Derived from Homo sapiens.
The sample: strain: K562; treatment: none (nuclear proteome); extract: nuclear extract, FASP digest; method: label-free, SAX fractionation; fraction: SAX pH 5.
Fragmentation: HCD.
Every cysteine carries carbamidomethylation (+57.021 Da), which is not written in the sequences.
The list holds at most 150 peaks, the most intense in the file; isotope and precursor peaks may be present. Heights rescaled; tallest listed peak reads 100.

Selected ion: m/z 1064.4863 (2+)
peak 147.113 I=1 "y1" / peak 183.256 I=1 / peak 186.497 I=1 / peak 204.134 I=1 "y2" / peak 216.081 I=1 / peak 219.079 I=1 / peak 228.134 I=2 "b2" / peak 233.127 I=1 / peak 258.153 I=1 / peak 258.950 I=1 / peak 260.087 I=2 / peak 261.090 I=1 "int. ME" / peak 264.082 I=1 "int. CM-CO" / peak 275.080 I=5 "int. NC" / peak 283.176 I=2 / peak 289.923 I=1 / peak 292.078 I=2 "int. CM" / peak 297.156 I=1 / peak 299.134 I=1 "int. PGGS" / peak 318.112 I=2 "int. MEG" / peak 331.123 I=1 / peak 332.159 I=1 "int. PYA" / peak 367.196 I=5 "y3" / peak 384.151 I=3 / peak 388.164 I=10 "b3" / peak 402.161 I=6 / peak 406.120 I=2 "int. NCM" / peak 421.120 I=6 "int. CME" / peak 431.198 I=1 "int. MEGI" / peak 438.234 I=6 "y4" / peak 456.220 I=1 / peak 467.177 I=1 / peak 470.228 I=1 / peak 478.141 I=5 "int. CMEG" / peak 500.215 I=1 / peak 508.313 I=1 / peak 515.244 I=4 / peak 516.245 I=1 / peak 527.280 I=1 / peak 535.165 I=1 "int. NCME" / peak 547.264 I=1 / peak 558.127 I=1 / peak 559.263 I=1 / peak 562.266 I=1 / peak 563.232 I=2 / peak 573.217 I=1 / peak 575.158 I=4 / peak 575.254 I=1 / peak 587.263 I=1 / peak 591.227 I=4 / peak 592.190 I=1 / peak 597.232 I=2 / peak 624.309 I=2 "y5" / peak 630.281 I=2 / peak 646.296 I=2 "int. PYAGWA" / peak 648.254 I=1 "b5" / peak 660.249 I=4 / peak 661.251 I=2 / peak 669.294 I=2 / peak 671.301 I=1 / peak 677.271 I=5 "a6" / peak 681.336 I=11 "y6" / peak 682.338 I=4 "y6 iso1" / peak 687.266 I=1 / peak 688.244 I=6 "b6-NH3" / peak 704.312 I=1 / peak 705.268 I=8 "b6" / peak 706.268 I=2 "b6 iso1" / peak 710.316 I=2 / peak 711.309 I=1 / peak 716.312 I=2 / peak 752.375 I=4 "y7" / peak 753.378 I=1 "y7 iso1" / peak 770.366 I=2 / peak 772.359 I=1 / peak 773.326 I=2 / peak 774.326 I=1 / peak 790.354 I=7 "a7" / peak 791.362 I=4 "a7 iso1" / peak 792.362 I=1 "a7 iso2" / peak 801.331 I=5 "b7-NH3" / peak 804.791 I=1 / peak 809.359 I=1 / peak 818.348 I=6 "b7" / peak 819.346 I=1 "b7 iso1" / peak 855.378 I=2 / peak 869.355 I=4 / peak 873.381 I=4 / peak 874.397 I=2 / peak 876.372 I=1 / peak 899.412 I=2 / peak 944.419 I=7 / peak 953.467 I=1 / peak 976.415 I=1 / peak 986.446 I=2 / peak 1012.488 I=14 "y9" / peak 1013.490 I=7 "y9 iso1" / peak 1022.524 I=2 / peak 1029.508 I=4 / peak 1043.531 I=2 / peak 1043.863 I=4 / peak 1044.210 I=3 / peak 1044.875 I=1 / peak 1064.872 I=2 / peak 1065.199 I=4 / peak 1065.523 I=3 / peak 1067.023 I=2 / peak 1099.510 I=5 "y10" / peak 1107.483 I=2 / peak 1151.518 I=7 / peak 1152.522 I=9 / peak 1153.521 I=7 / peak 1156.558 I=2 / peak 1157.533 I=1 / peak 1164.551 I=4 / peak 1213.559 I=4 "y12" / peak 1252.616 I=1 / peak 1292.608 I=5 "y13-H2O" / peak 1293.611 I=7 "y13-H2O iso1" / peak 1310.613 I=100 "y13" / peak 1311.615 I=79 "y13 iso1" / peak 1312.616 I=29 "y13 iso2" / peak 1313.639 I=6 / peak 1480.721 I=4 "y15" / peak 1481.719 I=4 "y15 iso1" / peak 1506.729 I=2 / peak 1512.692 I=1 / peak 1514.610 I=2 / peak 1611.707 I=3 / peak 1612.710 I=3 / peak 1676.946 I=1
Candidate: LNCMEGIPGGSPYAGWAYGK, 99%
PTMs: only the fixed ones
Theoretical neutral mass: 2126.9554 Da
Bond coverage: 15 of 19
Taxon: Homo sapiens
Measured neutral mass: 2126.958 Da